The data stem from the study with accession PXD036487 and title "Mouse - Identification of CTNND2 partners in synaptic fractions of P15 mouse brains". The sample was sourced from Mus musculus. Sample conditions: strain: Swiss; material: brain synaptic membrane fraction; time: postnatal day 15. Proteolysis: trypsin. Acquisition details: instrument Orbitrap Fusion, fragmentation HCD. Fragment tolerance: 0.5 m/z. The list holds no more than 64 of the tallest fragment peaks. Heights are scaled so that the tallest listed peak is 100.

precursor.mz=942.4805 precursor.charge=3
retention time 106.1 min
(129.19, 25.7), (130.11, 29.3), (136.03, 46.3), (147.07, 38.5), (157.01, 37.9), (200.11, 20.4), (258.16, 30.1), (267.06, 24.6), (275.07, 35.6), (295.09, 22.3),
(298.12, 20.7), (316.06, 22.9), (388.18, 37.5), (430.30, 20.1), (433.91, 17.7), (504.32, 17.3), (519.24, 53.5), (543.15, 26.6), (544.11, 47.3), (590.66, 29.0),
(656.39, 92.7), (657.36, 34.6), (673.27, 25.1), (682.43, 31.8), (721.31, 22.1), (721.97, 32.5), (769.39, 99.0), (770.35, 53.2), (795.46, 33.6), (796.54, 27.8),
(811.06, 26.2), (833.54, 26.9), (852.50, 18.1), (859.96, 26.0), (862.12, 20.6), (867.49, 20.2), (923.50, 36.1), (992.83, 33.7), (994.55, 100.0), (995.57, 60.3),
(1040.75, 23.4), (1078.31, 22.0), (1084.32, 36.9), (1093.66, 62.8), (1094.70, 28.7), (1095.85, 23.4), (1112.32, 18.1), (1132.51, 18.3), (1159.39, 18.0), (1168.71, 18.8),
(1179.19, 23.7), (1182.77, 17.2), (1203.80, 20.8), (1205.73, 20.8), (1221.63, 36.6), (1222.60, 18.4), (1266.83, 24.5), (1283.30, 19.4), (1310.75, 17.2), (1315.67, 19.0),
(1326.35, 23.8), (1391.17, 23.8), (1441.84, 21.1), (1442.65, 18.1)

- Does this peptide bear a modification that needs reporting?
  No modifications to list.

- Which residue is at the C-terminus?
  Lysine, i.e. K.

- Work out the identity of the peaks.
  147.07: y1, 275.07: y2, 388.18: y3, 519.24: y4, 682.43: y5, 795.46: y6, 923.50: y7, 994.55: y8, 1093.66: y9, 1221.63: y10, 543.15: b4, 656.39: b5, 769.39: b6, 433.91: b7^2, 721.31: b12^2, 258.16: y2-NH3, 136.03: imm(Y), 657.36: b5 iso1, 770.35: b6 iso1, 995.57: y8 iso1, 1094.70: y9 iso1, 1222.60: y10 iso1

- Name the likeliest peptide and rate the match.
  {"EYHILLPMSLDEYQVAQLYMIQK": "98%"}

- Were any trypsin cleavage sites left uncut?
  Zero missed sites.